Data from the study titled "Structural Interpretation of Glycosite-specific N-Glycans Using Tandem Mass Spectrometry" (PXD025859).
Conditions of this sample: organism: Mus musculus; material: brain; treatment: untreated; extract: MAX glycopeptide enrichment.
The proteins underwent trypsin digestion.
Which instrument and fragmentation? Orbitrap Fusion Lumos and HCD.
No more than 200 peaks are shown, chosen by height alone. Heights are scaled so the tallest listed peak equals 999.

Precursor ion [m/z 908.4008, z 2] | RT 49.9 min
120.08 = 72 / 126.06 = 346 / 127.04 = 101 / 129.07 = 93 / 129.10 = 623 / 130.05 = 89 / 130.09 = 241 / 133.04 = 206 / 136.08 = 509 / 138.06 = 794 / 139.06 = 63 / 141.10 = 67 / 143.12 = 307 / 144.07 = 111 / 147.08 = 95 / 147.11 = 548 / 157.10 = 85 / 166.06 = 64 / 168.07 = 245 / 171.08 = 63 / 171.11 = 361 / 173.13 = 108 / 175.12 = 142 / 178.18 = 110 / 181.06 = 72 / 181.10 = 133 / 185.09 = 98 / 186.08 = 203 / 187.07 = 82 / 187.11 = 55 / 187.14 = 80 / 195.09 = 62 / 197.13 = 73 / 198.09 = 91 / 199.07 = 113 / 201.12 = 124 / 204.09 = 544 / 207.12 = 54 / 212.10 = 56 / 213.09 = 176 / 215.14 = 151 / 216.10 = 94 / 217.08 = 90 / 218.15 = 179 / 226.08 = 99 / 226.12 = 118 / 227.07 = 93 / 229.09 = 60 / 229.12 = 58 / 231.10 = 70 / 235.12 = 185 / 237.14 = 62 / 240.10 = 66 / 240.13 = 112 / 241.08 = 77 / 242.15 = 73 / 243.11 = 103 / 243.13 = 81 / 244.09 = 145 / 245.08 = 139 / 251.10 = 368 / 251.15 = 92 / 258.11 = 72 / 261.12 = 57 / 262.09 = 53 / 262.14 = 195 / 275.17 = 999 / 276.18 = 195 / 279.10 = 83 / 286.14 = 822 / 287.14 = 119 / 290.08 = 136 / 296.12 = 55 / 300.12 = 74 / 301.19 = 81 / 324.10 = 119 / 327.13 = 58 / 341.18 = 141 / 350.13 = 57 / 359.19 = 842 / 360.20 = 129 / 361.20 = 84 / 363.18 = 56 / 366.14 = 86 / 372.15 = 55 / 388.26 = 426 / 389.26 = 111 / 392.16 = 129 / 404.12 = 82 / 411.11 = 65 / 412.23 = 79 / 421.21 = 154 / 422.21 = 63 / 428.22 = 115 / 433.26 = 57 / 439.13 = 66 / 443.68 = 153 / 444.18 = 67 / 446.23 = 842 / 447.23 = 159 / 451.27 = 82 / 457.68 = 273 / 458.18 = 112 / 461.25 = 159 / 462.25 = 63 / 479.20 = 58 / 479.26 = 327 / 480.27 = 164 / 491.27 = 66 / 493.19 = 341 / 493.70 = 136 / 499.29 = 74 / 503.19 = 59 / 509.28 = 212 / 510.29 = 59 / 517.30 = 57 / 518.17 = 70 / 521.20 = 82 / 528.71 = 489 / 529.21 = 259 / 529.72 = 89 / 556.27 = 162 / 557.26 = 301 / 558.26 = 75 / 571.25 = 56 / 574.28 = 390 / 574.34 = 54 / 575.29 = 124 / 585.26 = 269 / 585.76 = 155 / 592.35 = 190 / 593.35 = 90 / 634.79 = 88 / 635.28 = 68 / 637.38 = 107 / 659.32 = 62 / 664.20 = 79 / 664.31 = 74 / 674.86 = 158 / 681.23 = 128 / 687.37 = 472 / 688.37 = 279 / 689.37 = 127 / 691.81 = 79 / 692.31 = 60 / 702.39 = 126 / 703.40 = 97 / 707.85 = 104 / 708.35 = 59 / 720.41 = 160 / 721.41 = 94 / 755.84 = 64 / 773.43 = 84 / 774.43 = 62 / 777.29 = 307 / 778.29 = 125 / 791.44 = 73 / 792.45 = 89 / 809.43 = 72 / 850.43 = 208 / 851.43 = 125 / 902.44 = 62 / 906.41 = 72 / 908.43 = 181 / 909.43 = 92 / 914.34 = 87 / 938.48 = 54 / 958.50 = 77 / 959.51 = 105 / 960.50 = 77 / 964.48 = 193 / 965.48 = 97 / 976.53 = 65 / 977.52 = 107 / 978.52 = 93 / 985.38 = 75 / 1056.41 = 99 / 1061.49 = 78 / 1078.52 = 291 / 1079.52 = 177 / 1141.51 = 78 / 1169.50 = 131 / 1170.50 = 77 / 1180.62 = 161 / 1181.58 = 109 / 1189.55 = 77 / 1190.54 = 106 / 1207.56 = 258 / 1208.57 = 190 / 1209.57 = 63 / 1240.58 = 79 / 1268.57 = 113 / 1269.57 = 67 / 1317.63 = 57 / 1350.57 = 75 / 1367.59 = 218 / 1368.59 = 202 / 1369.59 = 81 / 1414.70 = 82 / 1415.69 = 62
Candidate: VADYC[+57.0215]ENNYIQSPDK [almost certain]
Mods: carbamidomethylation on C5
Elemental formula: C77H114N20O29S
Theoretical neutral mass: 1814.7781 Da
Mass error: +4.9 ppm
Share of listed intensity explained: 37%
Bonds covered: 13 of 14
Protein's organism: Mus musculus
Precursor neutral mass: 1814.787 Da
Residues the ladder does not order: V1-A2
Ion assignments:
mz,ion
129.10,y1-H2O
130.09,y1-NH3
133.04,imm. C(cam)
136.08,imm. Y
143.12,a2
147.11,y1
171.11,b2
262.14,y2
286.14,b3
287.14,b3 isotope
300.12,SPD internal
341.18,y3-H2O
350.13,ADY internal
359.19,y3
360.20,y3 isotope
392.16,NNY internal
404.12,C[+57.0215]EN internal
428.22,y4-H2O
439.13,DYC[+57.0215] internal
446.23,y4
447.23,y4 isotope
518.17,C[+57.0215]ENN internal
521.20,ENNY internal
556.27,y5-H2O
557.26,y5-NH3
558.26,y5-NH3 isotope
574.28,y5
575.29,y5 isotope
687.37,y6
688.37,y6 isotope
689.37,y6 2nd isotope
850.43,y7
851.43,y7 isotope
964.48,y8
965.48,y8 isotope
1061.49,y9-NH3
1078.52,y9
1079.52,y9 isotope
1189.55,y10-H2O
1190.54,y10-NH3
1207.56,y10
1208.57,y10 isotope
1209.57,y10 2nd isotope
1350.57,y11-NH3
1367.59,y11
1368.59,y11 isotope
1369.59,y11 2nd isotope